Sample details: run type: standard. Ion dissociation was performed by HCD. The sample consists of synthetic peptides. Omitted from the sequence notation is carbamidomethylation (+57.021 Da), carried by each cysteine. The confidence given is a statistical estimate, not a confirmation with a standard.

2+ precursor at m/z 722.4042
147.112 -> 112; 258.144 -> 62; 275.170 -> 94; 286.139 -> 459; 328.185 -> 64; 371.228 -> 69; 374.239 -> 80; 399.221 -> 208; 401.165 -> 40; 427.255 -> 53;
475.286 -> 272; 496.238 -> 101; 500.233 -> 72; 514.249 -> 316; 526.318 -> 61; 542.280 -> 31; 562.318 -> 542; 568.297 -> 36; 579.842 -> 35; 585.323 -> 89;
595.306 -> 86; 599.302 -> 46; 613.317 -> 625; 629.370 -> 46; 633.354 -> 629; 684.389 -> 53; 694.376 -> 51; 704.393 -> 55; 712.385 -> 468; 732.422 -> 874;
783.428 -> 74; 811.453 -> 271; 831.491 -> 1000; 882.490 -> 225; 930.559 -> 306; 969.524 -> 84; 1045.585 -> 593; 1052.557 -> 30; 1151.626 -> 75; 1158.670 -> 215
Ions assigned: 147.112 = y1 +K, 275.170 = y2 +Q, 374.239 = y3 +V, 475.286 = y4 +T, 562.318 = y5 +S, 633.354 = y6 +A, 732.422 = y7 +V, 831.491 = y8 +V, 930.559 = y9 +V, 1045.585 = y10 +D, 1158.670 = y11 +L, 579.842 = y11^2, 629.370 = y12^2 +V, 286.139 = b3 +ADV, 399.221 = b4 +L, 514.249 = b5 +D, 613.317 = b6 +V, 712.385 = b7 +V, 811.453 = b8 +V, 882.490 = b9 +A, 969.524 = b10 +S, 496.238 = b5-H2O, 595.306 = b6-H2O, 694.376 = b7-H2O, 1052.557 = b11-H2O, 1151.626 = b12-H2O, 258.144 = a3, 371.228 = a4, 585.323 = a6, 684.389 = a7, 328.185 = int(DVL), 427.255 = int(VLDV)
Candidate sequences: {"ADVLDVVVASTVQK": 0.99}
Calculated monoisotopic mass: 1442.7981 Da | Mass error: -2.9 ppm | Neutral mass: 1442.794 Da